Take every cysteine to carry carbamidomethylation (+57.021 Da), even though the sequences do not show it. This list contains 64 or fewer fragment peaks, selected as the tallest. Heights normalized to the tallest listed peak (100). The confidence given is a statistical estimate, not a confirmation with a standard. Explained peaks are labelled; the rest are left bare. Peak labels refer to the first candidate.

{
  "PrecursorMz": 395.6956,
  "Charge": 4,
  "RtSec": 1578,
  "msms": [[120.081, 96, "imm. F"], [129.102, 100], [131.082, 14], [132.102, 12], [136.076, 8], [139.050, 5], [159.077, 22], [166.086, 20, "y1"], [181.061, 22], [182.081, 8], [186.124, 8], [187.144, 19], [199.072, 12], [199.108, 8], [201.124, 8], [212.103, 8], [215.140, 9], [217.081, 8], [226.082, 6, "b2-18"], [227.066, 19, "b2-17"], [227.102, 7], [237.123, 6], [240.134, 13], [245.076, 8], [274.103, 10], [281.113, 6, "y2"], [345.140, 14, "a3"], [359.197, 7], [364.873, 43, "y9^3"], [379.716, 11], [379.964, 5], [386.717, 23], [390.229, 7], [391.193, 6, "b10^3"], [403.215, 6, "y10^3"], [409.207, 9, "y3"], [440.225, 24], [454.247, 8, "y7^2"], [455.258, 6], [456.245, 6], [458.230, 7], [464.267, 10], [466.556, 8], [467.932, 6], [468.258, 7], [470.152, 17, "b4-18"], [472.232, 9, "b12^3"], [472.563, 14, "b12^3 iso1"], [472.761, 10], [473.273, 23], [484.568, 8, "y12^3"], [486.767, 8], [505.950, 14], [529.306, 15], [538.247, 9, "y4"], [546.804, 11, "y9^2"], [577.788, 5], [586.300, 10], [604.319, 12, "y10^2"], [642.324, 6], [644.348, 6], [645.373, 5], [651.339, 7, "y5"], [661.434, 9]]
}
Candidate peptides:
#1 QDEDGKKQLEKDF [99%]
Explained intensity: 37%; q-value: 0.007; Protein: Large ribosomal subunit protein uL3 (RPL3, P39023); Protein positions: 138-150; Neutral mass: 1578.753 Da; Residues whose order the peaks leave open: D2-E3, G5-K6, K7-Q8

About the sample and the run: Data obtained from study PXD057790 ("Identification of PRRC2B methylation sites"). Origin (species): Homo sapiens. Digestion protease: chymotrypsin. The spectra come from Q Exactive, and fragmentation was by HCD.